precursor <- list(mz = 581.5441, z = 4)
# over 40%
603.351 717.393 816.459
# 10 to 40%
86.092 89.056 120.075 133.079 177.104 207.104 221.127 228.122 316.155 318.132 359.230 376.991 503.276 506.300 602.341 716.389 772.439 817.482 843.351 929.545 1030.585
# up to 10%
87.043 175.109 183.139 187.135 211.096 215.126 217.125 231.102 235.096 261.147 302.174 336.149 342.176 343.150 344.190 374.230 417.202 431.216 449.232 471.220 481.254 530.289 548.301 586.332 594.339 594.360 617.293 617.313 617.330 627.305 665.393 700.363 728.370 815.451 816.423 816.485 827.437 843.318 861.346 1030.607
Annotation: 336.149 int. SFT, 359.230 y3, 449.232 int. SFTL, 506.300 y4, 586.332 y5-NH3, 603.351 y5, 700.363 y6-NH3, 717.393 y6, 816.459 y7, 861.346 b8, 929.545 y8, 1030.585 y9
First choice: LNSTEDNSVVSFTLVNPFALR
ID confidence: 90%
Also possible: none close
Molecular formula: C103H163N27O34 | Intensity explained: 40% | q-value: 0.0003 | Protein match: Flagellar assembly factor FliW (fliW, A0ABD4B6T9) | Protein positions: 30-50

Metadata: Experimental condition: organism: Helicobacter pylori. Protease for the digest: trypsin.